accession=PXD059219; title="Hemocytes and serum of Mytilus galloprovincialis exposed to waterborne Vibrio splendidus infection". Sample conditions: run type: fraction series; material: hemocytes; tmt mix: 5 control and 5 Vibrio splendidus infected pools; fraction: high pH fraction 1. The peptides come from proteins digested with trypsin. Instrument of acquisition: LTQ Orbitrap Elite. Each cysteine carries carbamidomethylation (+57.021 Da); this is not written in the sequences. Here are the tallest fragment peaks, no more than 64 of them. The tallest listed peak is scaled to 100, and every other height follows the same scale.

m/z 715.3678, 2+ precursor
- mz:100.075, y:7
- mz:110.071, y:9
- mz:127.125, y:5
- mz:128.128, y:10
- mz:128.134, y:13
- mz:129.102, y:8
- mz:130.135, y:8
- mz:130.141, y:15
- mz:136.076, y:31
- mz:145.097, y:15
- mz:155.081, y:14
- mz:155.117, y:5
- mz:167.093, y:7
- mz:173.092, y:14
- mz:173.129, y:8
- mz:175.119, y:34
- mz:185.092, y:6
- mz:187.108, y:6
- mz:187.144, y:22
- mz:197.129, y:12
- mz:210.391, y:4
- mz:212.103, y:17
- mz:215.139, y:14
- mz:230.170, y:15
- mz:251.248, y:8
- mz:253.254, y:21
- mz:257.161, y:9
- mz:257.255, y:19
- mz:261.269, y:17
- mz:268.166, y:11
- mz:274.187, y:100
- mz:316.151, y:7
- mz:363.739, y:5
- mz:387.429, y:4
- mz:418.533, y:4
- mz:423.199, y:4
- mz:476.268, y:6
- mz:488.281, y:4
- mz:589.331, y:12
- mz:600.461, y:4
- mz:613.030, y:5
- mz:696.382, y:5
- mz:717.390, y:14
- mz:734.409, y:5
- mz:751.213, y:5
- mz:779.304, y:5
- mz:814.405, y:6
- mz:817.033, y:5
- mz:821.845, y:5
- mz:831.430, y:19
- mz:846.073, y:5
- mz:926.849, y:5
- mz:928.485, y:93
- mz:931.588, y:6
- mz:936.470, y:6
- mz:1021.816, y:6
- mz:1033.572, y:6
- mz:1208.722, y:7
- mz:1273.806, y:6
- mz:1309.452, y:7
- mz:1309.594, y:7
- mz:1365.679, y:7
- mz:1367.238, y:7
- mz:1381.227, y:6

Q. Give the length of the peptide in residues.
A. Peptide length = 14 residues.

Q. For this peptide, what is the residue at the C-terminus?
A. It is arginine (R).

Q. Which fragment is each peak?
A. 145.10 [a2], 155.08 [b2-H2O], 173.09 [b2], 175.12 [y1], 187.14 [internal-TL-CO], 197.13 [internal-TL-H2O], 212.10 [internal-PN], 215.14 [internal-TL], 257.16 [y2-NH3], 268.17 [b3-H2O], 274.19 [y2], 316.15 [internal-TVD], 488.28 [y4], 589.33 [y5], 717.39 [y7], 814.41 [y8-NH3], 831.43 [y8], 928.49 [y9]

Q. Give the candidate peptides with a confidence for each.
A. ATLTDPNGATVDVR
ID confidence: very high